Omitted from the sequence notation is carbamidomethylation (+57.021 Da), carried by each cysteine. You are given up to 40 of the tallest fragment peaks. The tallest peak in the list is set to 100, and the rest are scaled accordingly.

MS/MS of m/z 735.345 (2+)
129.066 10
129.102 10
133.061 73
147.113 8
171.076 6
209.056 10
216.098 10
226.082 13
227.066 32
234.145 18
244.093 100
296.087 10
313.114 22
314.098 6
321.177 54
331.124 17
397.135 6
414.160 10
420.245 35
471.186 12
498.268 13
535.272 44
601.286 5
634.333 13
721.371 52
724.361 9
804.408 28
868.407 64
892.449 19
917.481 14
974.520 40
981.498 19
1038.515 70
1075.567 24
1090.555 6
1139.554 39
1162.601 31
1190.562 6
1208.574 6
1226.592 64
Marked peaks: 147.113 (y1 +K) | 234.145 (y2 +S) | 321.177 (y3 +S) | 420.245 (y4 +V) | 535.272 (y5 +D) | 721.371 (y7 +SV) | 868.407 (y8 +M(ox)) | 981.498 (y9 +L) | 1038.515 (y10 +G) | 1139.554 (y11 +T) | 1226.592 (y12 +S) | 244.093 (b2 +DQ) | 331.124 (b3 +S) | 129.102 (y1-H2O) | 804.408 (y8-CH4SO) | 974.520 (y10-CH4SO) | 1075.567 (y11-CH4SO) | 1162.601 (y12-CH4SO) | 1208.574 (y12-H2O) | 226.082 (b2-H2O) | 227.066 (b2-NH3) | 313.114 (b3-H2O) | 314.098 (b3-NH3) | 414.160 (b4-H2O) | 471.186 (b5-H2O) | 216.098 (a2)
Suggested sequence: DQSTGLM(ox)SVDVSSK (confident, 99%)
PTMs: oxidation on M7
Molecular formula: C58H100N16O26S
Intensity explained: 81%
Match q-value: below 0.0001
Source protein: Vacuolar protein sorting-associated protein (SMACR_09548, A0A8S8ZY54)
Protein positions: 1871-1884
Precursor neutral mass: 1468.675 Da
Order taken from the database: D1-Q2, S8-V9

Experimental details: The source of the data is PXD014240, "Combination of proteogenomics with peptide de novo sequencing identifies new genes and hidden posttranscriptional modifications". The sample analysed here came from Sordaria macrospora. enzyme=trypsin.